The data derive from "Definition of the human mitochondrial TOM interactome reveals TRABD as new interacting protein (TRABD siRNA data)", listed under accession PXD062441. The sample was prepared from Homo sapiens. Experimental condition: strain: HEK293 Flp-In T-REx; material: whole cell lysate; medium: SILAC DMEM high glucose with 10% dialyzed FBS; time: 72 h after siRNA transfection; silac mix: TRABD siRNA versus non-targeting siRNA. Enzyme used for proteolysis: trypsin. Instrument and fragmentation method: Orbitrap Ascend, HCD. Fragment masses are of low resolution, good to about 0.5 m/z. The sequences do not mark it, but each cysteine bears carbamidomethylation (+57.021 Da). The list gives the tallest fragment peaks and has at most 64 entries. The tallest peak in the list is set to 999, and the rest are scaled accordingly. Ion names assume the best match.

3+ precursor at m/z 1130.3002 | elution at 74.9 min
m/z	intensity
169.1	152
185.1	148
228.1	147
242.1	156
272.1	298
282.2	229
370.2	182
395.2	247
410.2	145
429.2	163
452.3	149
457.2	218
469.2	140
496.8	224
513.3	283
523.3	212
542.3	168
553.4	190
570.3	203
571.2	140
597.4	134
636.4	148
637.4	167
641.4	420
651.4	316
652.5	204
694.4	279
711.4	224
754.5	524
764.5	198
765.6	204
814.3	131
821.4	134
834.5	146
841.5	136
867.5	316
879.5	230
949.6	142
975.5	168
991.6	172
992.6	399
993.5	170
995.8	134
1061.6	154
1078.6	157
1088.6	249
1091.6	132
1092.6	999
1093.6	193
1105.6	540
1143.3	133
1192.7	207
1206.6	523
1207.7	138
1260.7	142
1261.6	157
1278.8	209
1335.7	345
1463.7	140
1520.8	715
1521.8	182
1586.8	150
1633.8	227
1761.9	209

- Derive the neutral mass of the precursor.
  3387.879 Da, where the mass equals 3 times (m/z − 1.00728).

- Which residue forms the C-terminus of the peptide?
  That is arginine (R).

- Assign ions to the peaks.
  - 185.1: y1
- 272.1: y2
- 513.3: y4
- 641.4: y5
- 754.5: y6
- 867.5: y7
- 1092.6: y9
- 1206.6: y10
- 1335.7: y11
- 1463.7: y12
- 1520.8: y13
- 1633.8: y14
- 1761.9: y15
- 228.1: b2
- 469.2: b4
- 597.4: b5
- 711.4: b6
- 879.5: b8
- 992.6: b9
- 496.8: b9++
- 1105.6: b10
- 553.4: b10++
- 1261.6: b23++
- 452.3: b4-NH3
- 975.5: b9-NH3
- 1088.6: b10-NH3
- 694.4: b6-NH3 or b13++
- 993.5: b9 iso1
- 1093.6: y9 iso1
- 1207.7: y10 iso1
- 1521.8: y13 iso1

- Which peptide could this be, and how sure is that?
  QVIQQNPALLPALLQQLGQENPQLLQQISR[+10.0083]
Estimated confidence: 99%
Also possible: none

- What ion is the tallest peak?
  At m/z 1092.6 the ion is y9, which denotes the last 9 residues (PQLLQQISR), charge 1+.

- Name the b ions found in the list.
  b2, b4, b5, b6, b8, b9, b10 and b23.

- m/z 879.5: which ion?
  m/z 879.5 is identified as b8, representing the first 8 residues (QVIQQNPA), charge 1+.